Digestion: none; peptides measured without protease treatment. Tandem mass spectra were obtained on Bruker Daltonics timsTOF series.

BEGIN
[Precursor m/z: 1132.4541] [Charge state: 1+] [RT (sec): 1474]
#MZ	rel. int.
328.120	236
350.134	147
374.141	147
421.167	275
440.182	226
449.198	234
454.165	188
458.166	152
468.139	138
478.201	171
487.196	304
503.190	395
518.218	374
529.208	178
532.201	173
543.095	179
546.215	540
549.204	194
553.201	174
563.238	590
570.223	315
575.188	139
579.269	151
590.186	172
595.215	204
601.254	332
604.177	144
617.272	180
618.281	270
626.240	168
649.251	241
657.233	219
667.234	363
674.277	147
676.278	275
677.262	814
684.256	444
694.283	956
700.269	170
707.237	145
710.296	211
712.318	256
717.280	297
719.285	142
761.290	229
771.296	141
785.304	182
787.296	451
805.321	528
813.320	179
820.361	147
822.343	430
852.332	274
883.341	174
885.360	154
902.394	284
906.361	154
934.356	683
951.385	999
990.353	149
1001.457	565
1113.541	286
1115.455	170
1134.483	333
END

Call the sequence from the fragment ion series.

Precursor m/z 1132.4541 at 1+ works out to 1131.447 Da neutral mass.

b fragments, read from the N-terminus, starting with one proton (1.007):
b 350.134: +349.127 = tentatively W + Y, order unknown
b 449.198: +99.064 = V
b 563.238: +114.040 = N
b 694.283: +131.045 = M
b 822.343: +128.060 = Q
b 951.385: +129.042 = E
From the final b ion to the full peptide (MH+, water subtracted): 163.06 = Y

So far the sequence reads <gap 349.127>VNMQEY, with masses in place of the unread parts.

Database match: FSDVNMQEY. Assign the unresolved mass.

349.127 Da is FSD, whose residues add up to 349.127.
Calculated mass 1131.454 Da; observed 1131.447 Da.

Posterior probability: 99%
Fragment assignments:
951.385 → b8+
694.283 → b6+
677.262 → b6-NH3+
934.356 → b8-NH3+
563.238 → b5+
546.215 → b5-NH3+
805.321 → b7-NH3+
684.256 → y5+
822.343 → b7+
503.190 → int(NMQE)
667.234 → y5-NH3+
570.223 → y4+
676.278 → b6-H2O+
421.167 → y3-H2O+
449.198 → b4+
553.201 → y4-NH3+
350.134 → b3+